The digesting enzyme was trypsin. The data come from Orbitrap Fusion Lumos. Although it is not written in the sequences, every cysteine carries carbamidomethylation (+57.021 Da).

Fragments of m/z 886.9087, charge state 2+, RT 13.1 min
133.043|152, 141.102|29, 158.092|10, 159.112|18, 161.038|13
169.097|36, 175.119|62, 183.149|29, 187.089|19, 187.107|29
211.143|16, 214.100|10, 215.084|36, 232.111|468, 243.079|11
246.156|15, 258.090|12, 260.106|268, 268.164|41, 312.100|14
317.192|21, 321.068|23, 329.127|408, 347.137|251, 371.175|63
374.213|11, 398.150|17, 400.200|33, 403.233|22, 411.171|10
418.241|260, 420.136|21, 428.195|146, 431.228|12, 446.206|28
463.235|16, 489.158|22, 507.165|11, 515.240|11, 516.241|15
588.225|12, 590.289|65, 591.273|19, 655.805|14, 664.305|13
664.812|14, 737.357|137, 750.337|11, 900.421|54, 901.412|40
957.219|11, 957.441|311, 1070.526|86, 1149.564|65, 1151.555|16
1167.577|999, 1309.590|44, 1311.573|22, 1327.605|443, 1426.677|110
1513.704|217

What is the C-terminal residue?
R (arginine).

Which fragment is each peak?
175.119: y1
246.156: y2
317.192: y3
418.241: y4
590.289: y6
737.357: y7
900.421: y8
957.441: y9
1070.526: y10
1167.577: y11
1327.605: y12
664.305: y12^2
1426.677: y13
1513.704: y14
260.106: b2
347.137: b3
446.206: b4
158.092: y1-NH3
516.241: y5-NH3
1149.564: y11-H2O
1309.590: y12-H2O
329.127: b3-H2O
428.195: b4-H2O
588.225: b5-H2O
133.043: a1
232.111: a2
159.112: int VS-CO
169.097: int VS-H2O
183.149: int PL-CO
187.107: int VS
211.143: int PL
258.090: int CP
268.164: int PLG
371.175: int CPL
431.228: int PLGY
664.812: y12^2 13C

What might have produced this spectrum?
CVSVCPLGYFGDTAAR (prob. 99%)